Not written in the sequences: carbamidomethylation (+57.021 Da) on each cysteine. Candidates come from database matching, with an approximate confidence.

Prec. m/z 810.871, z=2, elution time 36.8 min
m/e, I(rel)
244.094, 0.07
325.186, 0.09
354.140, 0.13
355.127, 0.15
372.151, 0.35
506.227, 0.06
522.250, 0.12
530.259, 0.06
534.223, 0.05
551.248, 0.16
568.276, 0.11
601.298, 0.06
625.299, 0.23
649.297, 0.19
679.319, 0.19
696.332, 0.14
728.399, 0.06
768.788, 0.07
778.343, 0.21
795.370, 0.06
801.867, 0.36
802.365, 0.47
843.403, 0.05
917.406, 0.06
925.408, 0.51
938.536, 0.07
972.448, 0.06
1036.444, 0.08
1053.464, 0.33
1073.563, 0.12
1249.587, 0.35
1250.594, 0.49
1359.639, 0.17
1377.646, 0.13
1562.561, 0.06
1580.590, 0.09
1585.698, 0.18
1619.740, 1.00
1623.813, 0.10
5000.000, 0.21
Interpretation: QDQPVQFECEVNK
Reliability: confident
PTMs: only the fixed ones
Intensity explained: 66%
Bond coverage: 6 of 12
Explained peaks: 925.41 [y7], 1250.59 [y10 M+1], 802.37 [parent-NH3^2+], 801.87 [parent-H2O^2+], 372.15 [b3], 1249.59 [y10], 1053.46 [y8], 625.30 [y10^2+], 778.34 [y6], 649.30 [y5], 1359.64 [y11-H2O], 551.25 [b5-NH3], 355.13 [b3-NH3], 696.33 [b6], 354.14 [b3-H2O], 1377.65 [y11], 568.28 [b5], 325.19 [int. QPV], 1036.44 [y8-NH3], 244.09 [b2], 972.45 [b8], 601.30 [int. PVQFE], 843.40 [b7]

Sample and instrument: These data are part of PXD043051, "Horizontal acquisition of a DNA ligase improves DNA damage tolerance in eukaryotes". Organism: Adineta vaga. Experimental condition: material: whole animal soluble protein extract. Protease: trypsin. The peptides were measured on timsTOF Pro.